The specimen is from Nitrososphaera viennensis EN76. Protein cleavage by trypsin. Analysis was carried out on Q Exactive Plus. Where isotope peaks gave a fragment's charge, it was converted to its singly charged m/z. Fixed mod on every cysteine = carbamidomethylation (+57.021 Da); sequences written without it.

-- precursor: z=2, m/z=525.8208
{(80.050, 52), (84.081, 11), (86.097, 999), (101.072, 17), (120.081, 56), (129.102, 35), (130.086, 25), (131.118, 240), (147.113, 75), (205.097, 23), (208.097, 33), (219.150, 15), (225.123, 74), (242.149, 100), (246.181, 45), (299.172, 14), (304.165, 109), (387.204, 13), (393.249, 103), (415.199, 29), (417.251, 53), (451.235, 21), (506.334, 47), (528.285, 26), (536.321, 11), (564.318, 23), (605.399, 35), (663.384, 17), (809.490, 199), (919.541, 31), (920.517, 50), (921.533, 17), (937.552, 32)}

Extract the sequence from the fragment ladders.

The precursor, m/z 525.8208 with charge state 2+, has neutral mass 1049.627 Da.

y ladder as read from the C-terminus, with water plus a proton (19.018) as the base:
y1 147.113: +128.095 = K
y2 246.181: +99.068 = V
y3 393.249: +147.068 = F
y4 506.334: +113.085 = L/I
y5 605.399: +99.065 = V
y7 809.490: +204.091 = a gap that may be F + G (this step gives no order)
y8 937.552: +128.062 = Q
What remains between the final y ion and the whole peptide (MH+)? 113.08 = L/I

b ions in order from the N-terminus, measured from a proton (1.007):
b2 242.149: +241.142 = a gap that may be L/I + Q (this step gives no order)
b3 299.172: +57.023 = G

Given the precursor mass, the b ion at 299.172 and the y ion at 605.399 break bonds that are 147.07 apart: F

The sequence assigned to this spectrum is IQGFVIFVK, and its computed mass is 1049.627 Da. The mass differences alone cannot distinguish L from I.

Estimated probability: 99%
Ions assigned: 84.081: immonium K-NH3 | 86.097: immonium L/I | 101.072: immonium Q | 120.081: immonium F | 129.102: y1-H2O | 130.086: y1-NH3 | 147.113: y1 | 205.097: internal GF | 225.123: b2-NH3 | 242.149: b2 | 246.181: y2 | 299.172: b3 | 304.165: internal GFV | 393.249: y3 | 417.251: internal GFVI | 506.334: y4 | 528.285: b5-NH3 | 605.399: y5 | 809.490: y7 | 920.517: y8-NH3 | 937.552: y8